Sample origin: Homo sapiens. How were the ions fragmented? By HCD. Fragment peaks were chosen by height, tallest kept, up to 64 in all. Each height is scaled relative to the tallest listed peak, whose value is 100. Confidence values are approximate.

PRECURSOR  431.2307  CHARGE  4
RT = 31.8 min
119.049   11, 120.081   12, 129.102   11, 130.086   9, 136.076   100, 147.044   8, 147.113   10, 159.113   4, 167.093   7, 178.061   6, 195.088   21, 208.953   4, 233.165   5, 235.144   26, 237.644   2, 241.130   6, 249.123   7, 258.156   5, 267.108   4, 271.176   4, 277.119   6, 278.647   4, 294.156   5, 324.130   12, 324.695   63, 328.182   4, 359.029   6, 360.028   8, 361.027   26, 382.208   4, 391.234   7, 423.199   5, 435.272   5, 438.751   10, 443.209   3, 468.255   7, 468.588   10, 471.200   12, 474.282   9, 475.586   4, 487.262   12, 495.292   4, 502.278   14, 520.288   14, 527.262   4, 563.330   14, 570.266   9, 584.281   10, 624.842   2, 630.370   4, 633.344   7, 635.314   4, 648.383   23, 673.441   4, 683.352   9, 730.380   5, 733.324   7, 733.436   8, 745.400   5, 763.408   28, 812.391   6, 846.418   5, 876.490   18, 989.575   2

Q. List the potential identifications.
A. YVGHEFILDTRPFK (high, 99%)

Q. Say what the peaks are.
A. 147.11 [y1], 391.23 [y3], 648.38 [y5], 324.70 [y5^2], 763.41 [y6], 382.21 [y6^2], 876.49 [y7], 438.75 [y7^2], 989.58 [y8], 495.29 [y8^2], 633.34 [y10^2], 468.26 [y11^3], 730.38 [y12^2], 487.26 [y12^3], 520.29 [y13^3], 733.32 [b6], 846.42 [b7], 129.10 [y1-H2O], 130.09 [y1-NH3], 630.37 [y5-H2O], 745.40 [y6-H2O], 624.84 [y10-NH3^2], 235.14 [a2], 167.09 [internal-GH-CO], 195.09 [internal-GH], 249.12 [internal-EF-CO], 258.16 [internal-TR], 267.11 [internal-HE], 277.12 [internal-EF], 294.16 [internal-VGH], 324.13 [internal-GHE], 423.20 [internal-VGHE], 471.20 [internal-GHEF], 502.28 [internal-TRPF], 527.26 [internal-HEFI], 120.08 [immonium F], 136.08 [immonium Y], 468.59 [y11^3 iso1]

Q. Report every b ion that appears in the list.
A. b6 and b7.

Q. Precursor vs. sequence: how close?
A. The calculated m/z equals 431.2307; accordingly, the error equals 0.0 ppm.

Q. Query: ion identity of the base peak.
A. The ion at m/z 136.076 is immonium Y, corresponding to the immonium ion of tyrosine.